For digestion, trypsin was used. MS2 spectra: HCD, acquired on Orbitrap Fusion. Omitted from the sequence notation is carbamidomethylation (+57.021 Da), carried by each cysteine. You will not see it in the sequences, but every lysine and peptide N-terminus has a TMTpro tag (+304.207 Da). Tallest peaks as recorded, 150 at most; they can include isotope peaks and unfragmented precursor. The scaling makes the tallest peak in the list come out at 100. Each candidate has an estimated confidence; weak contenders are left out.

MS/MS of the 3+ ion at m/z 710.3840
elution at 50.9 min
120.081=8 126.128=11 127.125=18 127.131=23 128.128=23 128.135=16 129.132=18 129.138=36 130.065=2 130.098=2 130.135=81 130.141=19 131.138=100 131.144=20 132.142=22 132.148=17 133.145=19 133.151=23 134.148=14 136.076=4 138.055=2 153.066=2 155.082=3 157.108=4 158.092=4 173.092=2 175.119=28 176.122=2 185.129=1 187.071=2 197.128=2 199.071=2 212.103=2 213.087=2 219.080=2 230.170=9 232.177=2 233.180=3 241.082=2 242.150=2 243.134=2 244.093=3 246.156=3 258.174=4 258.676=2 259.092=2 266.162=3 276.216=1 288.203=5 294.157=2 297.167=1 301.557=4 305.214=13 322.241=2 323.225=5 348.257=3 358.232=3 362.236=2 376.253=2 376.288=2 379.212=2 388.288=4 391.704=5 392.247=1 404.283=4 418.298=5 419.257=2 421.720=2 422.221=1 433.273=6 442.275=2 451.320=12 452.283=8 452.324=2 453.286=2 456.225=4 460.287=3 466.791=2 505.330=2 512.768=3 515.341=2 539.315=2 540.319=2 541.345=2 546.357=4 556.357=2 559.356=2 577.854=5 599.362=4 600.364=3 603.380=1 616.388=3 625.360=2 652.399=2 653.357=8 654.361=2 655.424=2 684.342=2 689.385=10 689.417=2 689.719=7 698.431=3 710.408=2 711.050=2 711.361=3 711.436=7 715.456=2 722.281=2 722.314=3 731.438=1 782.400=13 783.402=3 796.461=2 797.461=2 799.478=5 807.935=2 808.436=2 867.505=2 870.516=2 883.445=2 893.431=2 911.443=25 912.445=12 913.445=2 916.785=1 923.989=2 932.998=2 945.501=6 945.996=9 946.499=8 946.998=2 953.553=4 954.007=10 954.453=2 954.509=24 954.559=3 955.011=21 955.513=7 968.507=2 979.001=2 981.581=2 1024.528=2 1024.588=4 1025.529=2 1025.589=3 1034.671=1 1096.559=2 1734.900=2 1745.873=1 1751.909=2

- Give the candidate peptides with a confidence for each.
  FSNEEIAM[Oxidation]ATVTALRR
Confidence: confident

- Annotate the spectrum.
  120.08 [F immonium] | 126.13 [tag reporter] | 127.13 [tag reporter] | 127.13 [tag reporter] | 128.13 [tag reporter] | 128.14 [tag reporter] | 129.13 [tag reporter] | 129.14 [tag reporter] | 130.14 [tag reporter] | 130.14 [tag reporter] | 131.14 [tag reporter] | 131.14 [tag reporter] | 132.14 [tag reporter] | 132.15 [tag reporter] | 133.15 [tag reporter] | 133.15 [tag reporter] | 134.15 [tag reporter] | 157.11 [y1-H2O] | 158.09 [y1-NH3] | 175.12 [y1] | 176.12 [y1 iso1] | 258.17 [y4²⁺] | 258.68 [y4²⁺ iso1] | 305.21 [cleaved tag] | 358.23 [y6²⁺] | 442.28 [internal-TALR] | 452.28 [b1] | 453.29 [b1 iso1] | 515.34 [y4] | 539.32 [b2] | 599.36 [y5-NH3] | 600.36 [y5-NH3 iso1] | 616.39 [y5] | 625.36 [a3] | 653.36 [b3] | 654.36 [b3 iso1] | 698.43 [y6-NH3] | 715.46 [y6] | 782.40 [b4] | 783.40 [b4 iso1] | 799.48 [y7-NH3] | 870.52 [y8-NH3] | 883.45 [a5] | 893.43 [b5-H2O] | 911.44 [b5] | 912.45 [b5 iso1] | 913.45 [b5 iso2] | 1024.53 [b6] | 1025.53 [b6 iso1]

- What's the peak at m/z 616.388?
  What appears at m/z 616.388 is y5, namely the last 5 residues (TALRR), charge 1+.

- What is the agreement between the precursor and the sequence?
  Since the calculated m/z is 710.3830, the error works out to +1.4 ppm.

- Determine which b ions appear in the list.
  b1, b2, b3, b4, b5 and b6.

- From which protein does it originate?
  Fructose-bisphosphate aldolase A (Aldoa, P05065), residues 244 to 259 (not unique: other genes encoding it, 1).